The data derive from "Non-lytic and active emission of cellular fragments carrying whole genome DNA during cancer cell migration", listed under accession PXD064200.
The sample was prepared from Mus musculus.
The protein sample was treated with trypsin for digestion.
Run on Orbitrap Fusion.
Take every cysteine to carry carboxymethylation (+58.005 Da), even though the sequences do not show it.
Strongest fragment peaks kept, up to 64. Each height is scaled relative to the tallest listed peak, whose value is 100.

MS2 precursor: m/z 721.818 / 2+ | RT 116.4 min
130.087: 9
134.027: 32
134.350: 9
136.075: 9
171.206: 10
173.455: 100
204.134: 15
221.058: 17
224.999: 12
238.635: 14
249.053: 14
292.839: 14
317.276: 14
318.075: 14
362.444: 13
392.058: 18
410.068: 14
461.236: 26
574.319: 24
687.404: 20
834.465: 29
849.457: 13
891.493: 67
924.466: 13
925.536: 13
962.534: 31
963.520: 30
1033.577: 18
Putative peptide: CSCAAGFLLAADGK
Match confidence: very high, 99%
Runners-up: none in contention
Elemental formula: C60H95N15O22S2
Bonds covered: 9 of 13
Protein: Fibulin-2 (Fbln2, P37889)
Precursor neutral mass: 1441.621 Da
Residues the ladder does not order: C1-S2, A10-D12, G13-K14
Peak identities:
y1-NH3	130.087
a1	134.027
y2	204.134
a2	221.058
b2	249.053
b3-H2O	392.058
b3	410.068
y5	461.236
y6	574.319
y7	687.404
y8	834.465
y9	891.493
y10	962.534
y11	1033.577